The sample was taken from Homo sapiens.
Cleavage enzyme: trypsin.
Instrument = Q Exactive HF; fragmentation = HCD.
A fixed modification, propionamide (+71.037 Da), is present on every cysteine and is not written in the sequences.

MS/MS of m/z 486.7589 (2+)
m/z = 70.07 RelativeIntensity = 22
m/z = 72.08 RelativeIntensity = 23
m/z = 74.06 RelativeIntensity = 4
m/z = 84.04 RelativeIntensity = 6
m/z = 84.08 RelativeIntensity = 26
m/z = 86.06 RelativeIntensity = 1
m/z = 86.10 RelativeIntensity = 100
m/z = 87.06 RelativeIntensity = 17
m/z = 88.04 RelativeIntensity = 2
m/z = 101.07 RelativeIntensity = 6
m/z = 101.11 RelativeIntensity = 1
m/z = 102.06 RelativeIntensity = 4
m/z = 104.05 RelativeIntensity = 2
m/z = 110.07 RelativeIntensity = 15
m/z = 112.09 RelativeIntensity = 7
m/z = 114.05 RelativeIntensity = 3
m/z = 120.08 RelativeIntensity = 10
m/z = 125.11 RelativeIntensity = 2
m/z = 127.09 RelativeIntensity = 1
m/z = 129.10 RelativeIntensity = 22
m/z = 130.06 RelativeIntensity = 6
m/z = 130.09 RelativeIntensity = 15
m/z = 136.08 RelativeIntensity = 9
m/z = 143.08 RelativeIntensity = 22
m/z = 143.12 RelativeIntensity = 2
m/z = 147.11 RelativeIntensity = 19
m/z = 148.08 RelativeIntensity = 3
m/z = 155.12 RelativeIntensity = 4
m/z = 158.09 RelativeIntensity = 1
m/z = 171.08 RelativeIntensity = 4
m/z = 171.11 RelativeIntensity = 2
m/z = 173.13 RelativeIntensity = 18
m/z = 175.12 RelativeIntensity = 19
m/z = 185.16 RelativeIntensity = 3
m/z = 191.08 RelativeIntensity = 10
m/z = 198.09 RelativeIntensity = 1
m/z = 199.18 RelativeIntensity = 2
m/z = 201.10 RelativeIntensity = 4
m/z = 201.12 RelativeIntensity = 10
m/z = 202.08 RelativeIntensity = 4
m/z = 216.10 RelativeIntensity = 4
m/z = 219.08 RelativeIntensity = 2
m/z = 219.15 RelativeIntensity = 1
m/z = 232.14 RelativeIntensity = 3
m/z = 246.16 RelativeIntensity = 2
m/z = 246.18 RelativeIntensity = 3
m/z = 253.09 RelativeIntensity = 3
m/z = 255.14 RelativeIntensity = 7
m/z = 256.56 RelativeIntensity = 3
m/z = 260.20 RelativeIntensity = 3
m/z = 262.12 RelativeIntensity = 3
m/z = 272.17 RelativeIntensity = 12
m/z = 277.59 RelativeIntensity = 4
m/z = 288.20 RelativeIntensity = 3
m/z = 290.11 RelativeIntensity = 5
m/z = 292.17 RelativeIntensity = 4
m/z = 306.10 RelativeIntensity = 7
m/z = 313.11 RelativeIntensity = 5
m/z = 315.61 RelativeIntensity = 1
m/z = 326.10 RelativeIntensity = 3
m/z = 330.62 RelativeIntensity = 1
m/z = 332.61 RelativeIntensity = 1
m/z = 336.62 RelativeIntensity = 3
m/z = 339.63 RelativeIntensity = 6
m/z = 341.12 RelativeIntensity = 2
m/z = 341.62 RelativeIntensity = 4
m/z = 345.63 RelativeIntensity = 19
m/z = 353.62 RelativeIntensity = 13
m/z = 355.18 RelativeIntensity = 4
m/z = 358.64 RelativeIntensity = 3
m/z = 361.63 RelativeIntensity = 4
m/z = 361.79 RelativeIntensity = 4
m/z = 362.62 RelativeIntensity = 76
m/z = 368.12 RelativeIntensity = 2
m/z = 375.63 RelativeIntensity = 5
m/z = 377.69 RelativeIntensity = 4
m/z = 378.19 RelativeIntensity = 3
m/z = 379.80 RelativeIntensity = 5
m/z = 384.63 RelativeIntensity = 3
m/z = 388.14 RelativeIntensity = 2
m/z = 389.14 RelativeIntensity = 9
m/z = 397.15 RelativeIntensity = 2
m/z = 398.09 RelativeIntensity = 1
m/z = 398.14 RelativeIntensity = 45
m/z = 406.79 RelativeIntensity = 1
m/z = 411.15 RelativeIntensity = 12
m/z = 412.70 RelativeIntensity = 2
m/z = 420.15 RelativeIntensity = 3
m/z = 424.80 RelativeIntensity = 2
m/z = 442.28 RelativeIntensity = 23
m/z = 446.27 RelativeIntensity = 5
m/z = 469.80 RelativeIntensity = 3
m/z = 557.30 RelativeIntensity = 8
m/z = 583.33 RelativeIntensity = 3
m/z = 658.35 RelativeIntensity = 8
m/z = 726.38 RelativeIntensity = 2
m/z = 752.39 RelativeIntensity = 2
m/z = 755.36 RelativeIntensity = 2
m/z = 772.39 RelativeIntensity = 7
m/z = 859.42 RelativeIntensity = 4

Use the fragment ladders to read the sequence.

The neutral mass is 971.503 Da for the 2+ precursor at m/z 486.7589.

y ladder, starting at 19.018 for water plus a proton, read from the C-terminus:
y1 175.12: +156.10 = R
y2 272.17: +97.05 = P
y4 442.28: +170.11 = a mass that would fit A + V, or G + L/I
y5 557.30: +115.02 = D
y6 658.35: +101.05 = T
y7 772.39: +114.04 = N
y8 859.42: +87.03 = S
Delta (MH+ - last y): 113.09 = L/I

Putting the steps together: LSNTD<gap 170.11>PR. This is not a full sequence. Read L as L or I.

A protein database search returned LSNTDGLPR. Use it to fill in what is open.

Gap 170.11 -> GL (170.106)
Calculated mass 971.504 Da; observed 971.503 Da.

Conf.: firm, 99%
Peak assignments: imm(L/I) at 86.10, y4 at 442.28, imm(P) at 70.07, y1 at 175.12, a2 at 173.13, imm(N) at 87.06, y2 at 272.17, b2 at 201.12, y6 at 658.35, y5 at 557.30, imm(R-NH3) at 112.09, y7 at 772.39, y2-NH3 at 255.14, imm(T) at 74.06, y8 at 859.42, y7-H2O 2+ at 377.69, y7-NH3 2+ at 378.19, imm(D) at 88.04, y7-NH3 at 755.36, y1-NH3 at 158.09